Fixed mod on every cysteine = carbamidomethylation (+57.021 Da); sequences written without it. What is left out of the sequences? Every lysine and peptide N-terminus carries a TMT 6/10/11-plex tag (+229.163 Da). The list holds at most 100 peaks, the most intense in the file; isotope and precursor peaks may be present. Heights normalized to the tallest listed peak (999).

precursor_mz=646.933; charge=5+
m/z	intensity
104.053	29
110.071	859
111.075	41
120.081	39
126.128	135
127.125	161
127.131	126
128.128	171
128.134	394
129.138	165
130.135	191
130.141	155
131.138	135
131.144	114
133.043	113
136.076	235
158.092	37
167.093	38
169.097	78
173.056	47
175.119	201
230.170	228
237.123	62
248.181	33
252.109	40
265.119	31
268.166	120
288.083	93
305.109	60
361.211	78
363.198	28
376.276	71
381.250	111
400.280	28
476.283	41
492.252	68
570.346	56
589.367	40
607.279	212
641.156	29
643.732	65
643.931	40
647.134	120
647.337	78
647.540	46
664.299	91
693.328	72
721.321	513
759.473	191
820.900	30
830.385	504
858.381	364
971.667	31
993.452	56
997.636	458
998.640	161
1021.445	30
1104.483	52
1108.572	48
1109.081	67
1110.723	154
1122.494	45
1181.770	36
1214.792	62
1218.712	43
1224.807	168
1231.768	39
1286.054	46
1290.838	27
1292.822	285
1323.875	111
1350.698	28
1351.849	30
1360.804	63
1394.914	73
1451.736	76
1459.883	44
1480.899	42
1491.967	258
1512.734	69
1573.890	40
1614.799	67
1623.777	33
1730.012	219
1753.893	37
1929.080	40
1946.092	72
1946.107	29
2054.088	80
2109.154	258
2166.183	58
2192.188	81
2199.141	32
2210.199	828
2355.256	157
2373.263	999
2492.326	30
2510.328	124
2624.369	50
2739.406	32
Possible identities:
1. MMN(deam)GGHYTYSENRVEKDGLILTSR [secure, 99%]
Modified residues: deamidation on N3 | Share of listed intensity explained: 69% | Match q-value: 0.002 | Source protein: Parkinson disease protein 7 (PARK7, Q99497) | Organism: Homo sapiens | Neutral mass: 3229.629 Da | Stretches of unproven order: S10-E11, N12-R13, K16-D17, G18-L19, T22-S23
Matched peaks: 2373.26 -> y18 | 110.07 -> imm. H | 2210.20 -> y17 | 721.32 -> b5 | 830.39 -> a6 | 128.13 -> reporter ion | 858.38 -> b6 | 2109.15 -> y16 | 136.08 -> imm. Y | 230.17 -> cleaved tag | 1730.01 -> y13 | 607.28 -> b3 | 175.12 -> y1 | 759.47 -> y7 | 130.14 -> reporter ion | 128.13 -> reporter ion | 129.14 -> reporter ion | 127.13 -> reporter ion | 2355.26 -> y18-H2O | 130.14 -> reporter ion | 126.13 -> reporter ion | 131.14 -> reporter ion | 127.13 -> reporter ion | 2510.33 -> y19 | 131.14 -> reporter ion | 664.30 -> b4 | 2192.19 -> y17-H2O | 361.21 -> b1 | 1946.09 -> y15 | 693.33 -> a5 | 492.25 -> b2 | 1360.80 -> y10 | 237.12 -> int YT-CO | 993.45 -> a7 | 1104.48 -> b8-H2O | 2624.37 -> y21 | 173.06 -> int N(deam)G | 1122.49 -> b8 | 1459.88 -> y11 | 476.28 -> y4 | 111.08 -> imm. H isotope | 252.11 -> int GGH | 589.37 -> y5 | 1231.77 -> y9 | 158.09 -> y1-NH3 | 2739.41 -> y22 | 265.12 -> int YT | 2492.33 -> y19-H2O | 1021.45 -> b7 | 104.05 -> imm. M | 363.20 -> y3

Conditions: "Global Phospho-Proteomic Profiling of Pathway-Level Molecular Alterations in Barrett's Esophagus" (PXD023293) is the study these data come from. Derived from Homo sapiens. The sample: material: esophageal biopsy; multiplexed: Barrett's esophagus, paired adjacent normal and non-Barrett's control biopsies. Proteolysis: trypsin. The mass spectrometer used for acquisition was Q Exactive HF-X. Where isotope peaks gave a fragment's charge, it was converted to its singly charged m/z.